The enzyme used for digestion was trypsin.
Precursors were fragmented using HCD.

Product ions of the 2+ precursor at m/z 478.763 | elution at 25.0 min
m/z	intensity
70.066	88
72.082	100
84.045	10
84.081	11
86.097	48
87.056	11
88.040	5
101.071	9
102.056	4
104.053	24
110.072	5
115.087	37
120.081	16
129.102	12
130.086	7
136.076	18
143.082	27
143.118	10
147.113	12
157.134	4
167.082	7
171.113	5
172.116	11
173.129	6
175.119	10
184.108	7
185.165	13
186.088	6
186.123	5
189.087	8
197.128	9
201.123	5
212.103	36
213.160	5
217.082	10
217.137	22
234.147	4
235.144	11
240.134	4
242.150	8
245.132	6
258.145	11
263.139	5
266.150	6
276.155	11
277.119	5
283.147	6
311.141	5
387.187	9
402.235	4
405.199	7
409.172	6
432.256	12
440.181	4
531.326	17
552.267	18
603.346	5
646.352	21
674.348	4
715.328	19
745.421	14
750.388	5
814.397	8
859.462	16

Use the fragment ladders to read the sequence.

The precursor's neutral mass is 955.511 Da, given m/z 478.763 and charge 2+.

y ions, from the C-terminus, starting at water plus a proton (19.018):
y1 175.119: +156.101 = R
y? 432.256: +257.137 = a gap, perhaps E + K, or R + T
y? 531.326: +99.070 = V
y? 646.352: +115.026 = D
y? 745.421: +99.069 = V
y? 859.462: +114.041 = N
Difference between MH+ and the last y ion: 97.06 = P

Putting the steps together: PNVDV{257.137}R. This is not a full sequence.

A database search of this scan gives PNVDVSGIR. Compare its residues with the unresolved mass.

257.137: SGI, 257.138 by calculation
Peptide mass: 955.509 Da (calculated).

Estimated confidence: firm, 99%
Identified fragments: y1 (175.12); y4 (432.26); y5 (531.33); y6 (646.35); y7 (745.42); y8 (859.46); b2 (212.10); b4-NH3 (409.17); a2 (184.11); int. GI-CO (143.12); int. GI (171.11); int. SGI-H2O (240.13); int. SGI (258.15); imm P (70.07); imm V (72.08); imm L/I (86.10); imm N (87.06); imm D (88.04)